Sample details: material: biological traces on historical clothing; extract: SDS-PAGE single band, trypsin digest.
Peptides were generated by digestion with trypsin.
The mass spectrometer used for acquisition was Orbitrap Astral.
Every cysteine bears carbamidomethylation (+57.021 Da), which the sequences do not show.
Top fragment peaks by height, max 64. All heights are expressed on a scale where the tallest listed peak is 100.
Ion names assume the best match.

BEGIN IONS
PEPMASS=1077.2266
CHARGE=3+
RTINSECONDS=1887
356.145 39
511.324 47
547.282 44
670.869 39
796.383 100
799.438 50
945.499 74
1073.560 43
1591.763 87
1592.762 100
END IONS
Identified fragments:
m/z 356.145: internal-PEE
m/z 511.324: b6
m/z 547.282: y5
m/z 796.383: y14^2
m/z 945.499: y9
m/z 1073.560: y10
m/z 1591.763: y14
m/z 1592.762: y14 iso1
Likeliest peptide: GGAVLLEPVM[Oxidation]KVEVVTPEEYQGDILGDLSR
Probability: 60%
Runners-up: none found
Precursor neutral mass: 3228.658 Da